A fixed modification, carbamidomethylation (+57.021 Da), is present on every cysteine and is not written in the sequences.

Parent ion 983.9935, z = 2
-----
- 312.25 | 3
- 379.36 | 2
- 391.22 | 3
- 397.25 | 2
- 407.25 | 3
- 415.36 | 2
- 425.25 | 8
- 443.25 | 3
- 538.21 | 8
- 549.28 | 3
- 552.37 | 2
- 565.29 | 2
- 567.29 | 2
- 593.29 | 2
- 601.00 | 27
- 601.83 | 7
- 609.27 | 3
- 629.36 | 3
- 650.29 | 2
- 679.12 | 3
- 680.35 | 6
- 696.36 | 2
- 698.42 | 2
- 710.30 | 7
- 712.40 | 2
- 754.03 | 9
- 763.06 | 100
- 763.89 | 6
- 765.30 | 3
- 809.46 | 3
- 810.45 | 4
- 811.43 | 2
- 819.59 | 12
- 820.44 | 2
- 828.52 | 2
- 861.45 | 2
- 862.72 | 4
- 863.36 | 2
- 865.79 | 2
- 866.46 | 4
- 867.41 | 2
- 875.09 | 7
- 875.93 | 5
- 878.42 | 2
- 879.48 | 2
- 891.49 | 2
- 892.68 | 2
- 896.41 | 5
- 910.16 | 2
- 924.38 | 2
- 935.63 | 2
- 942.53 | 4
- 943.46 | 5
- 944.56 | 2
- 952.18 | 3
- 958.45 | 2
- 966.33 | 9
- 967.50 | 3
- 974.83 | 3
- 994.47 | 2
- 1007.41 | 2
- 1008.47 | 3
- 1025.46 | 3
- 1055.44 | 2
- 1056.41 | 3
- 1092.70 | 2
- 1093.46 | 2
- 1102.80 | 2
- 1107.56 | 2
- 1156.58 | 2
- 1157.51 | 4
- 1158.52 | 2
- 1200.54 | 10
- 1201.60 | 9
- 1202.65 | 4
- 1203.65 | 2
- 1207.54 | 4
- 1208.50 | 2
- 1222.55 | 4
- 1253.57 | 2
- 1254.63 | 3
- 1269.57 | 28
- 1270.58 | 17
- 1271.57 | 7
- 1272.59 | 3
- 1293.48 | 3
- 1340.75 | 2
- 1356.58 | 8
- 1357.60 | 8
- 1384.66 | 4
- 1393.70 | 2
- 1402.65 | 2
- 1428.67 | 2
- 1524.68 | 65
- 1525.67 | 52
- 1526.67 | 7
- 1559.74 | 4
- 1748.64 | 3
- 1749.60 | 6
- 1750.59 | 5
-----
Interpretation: ELSIPASPFESVTAFESR
Match confidence: very high
PTMs: none; Molecular formula: C88H135N21O30; Theoretical neutral mass: 1965.9684 Da; Mass error: +2.1 ppm; Explained intensity: 59%; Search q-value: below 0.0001; Protein: Protein NLRC3 (CGI_10012965, K1QP67); Residues: 190-207; Precursor neutral mass: 1965.972 Da; Residues whose order the peaks leave open: E1-S3, P5-A6, P8-F9, E16-R18
Interpreted peaks:
- b3-H2O, 312.25
- y3, 391.22
- b4-H2O, 425.25
- b4, 443.25
- y4, 538.21
- b6-H2O, 593.29
- y5, 609.27
- b7-H2O, 680.35
- b7, 698.42
- y6, 710.30
- y14-H2O²⁺, 754.03
- y14²⁺, 763.06
- y7, 809.46
- y15²⁺, 819.59
- y8-H2O, 878.42
- y8, 896.41
- b9-H2O, 924.38
- b9, 942.53
- y9-H2O, 1007.41
- y9-NH3, 1008.47
- y9, 1025.46
- y11, 1269.57
- y11 M+1, 1270.58
- b13-H2O, 1340.75
- y12, 1356.58
- y12 M+1, 1357.60
- y14, 1524.68
- y14 M+1, 1525.67

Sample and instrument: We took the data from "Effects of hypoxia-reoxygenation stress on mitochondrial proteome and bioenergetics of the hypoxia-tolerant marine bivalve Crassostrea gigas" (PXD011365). Sample from Magallana gigas. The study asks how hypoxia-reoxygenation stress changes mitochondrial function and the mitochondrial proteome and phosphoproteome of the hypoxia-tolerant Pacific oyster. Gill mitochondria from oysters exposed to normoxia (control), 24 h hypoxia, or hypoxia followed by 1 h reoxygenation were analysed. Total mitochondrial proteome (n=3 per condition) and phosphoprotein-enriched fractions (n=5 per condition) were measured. Conditions of this sample: material: gill mitochondria; extract: phosphoprotein-enriched mitochondrial proteins. Proteins were digested with trypsin. Fragment tolerance: 0.5 m/z.